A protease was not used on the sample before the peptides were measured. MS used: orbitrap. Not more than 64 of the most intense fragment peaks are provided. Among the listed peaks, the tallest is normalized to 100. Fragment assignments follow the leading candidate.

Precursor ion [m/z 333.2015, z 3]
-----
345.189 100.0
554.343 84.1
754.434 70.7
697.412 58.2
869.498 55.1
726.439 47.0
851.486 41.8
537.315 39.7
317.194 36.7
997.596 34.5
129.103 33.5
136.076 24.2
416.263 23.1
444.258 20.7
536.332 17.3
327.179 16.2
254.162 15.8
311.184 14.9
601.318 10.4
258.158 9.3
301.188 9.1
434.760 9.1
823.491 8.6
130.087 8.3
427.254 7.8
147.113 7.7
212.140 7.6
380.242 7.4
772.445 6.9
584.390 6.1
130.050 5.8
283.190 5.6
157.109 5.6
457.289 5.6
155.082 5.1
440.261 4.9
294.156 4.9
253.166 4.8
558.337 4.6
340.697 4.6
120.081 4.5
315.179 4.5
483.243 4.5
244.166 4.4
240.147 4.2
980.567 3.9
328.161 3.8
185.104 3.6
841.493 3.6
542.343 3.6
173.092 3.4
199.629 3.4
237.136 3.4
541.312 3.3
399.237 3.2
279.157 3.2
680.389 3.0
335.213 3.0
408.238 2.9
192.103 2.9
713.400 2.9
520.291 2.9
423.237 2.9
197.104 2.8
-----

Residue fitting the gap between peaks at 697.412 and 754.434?
The difference is 57.022, which corresponds to glycine (G), residue mass 57.021.

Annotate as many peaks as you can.
147.113 [y1]; 244.166 [y2]; 301.188 [y3]; 457.289 [y4]; 554.343 [y5]; 841.493 [y8]; 258.158 [b2]; 345.189 [b3]; 444.258 [b4]; 541.312 [b5]; 697.412 [b6]; 754.434 [b7]; 851.486 [b8]; 129.103 [y1-H2O]; 130.087 [y1-NH3]; 440.261 [y4-NH3]; 537.315 [y5-NH3]; 240.147 [b2-H2O]; 327.179 [b3-H2O]; 328.161 [b3-NH3]; 680.389 [b6-NH3]; 340.697 [b6-NH3++]; 317.194 [a3]; 416.263 [a4]; 726.439 [a7]; 823.491 [a8]; 997.596 [precursor]; 155.082 [internal GP]; 254.162 [internal PR]; 311.184 [internal PRG]; 408.238 [internal PRGP]

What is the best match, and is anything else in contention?
RTSVPRGPK (confidence 0.99)

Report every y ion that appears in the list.
y1, y2, y3, y4, y5 and y8.

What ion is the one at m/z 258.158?
The ion b2 gives the peak at m/z 258.158; it corresponds to the first 2 residues (RT), charge 1+.

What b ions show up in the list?
b2, b3, b4, b5, b6, b7 and b8.